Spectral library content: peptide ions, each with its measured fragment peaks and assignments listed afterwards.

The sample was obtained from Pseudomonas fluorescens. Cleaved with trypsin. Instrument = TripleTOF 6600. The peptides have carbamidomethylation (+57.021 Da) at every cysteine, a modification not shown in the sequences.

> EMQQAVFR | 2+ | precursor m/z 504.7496
620.351; 100 y5
748.409; 69 y6
492.293; 62 y4
570.235; 38 b5-18
322.189; 35 y2
421.258; 33 y3
669.300; 25 b6-18
371.137; 21 b3-18
495.750; 17 precursor-18^2
499.190; 14 b4-18
603.324; 14 y5-17
731.381; 14 y6-17
1006.532; 13
503.105; 7
1240.631; 6
790.442; 6
243.081; 5 b2-18
553.209; 5
175.121; 4 y1
714.356; 4
502.941; 4
771.435; 4
233.094; 4 a2
167.080; 4
687.311; 4 b6
389.151; 3 b3
432.568; 3
502.768; 3
261.094; 3 b2
497.247; 3
588.242; 3 b5
672.355; 3
816.372; 3 b7-18
374.710; 3 y6^2
559.259; 2
101.071; 2 immonium Q
616.394; 2
602.338; 2
86.099; 2
185.090; 2
365.708; 2
388.161; 2
497.777; 2
517.197; 2 b4
652.277; 2
531.282; 2
422.256; 2
240.094; 2
281.049; 2
432.897; 2
482.169; 2
495.231; 2
730.409; 2
542.239; 2
828.073; 2
215.083; 2
608.346; 2
716.398; 2
648.341; 2
572.290; 1
372.223; 1
485.003; 1
213.159; 1
260.106; 1 MQ internal
P(correct): 99%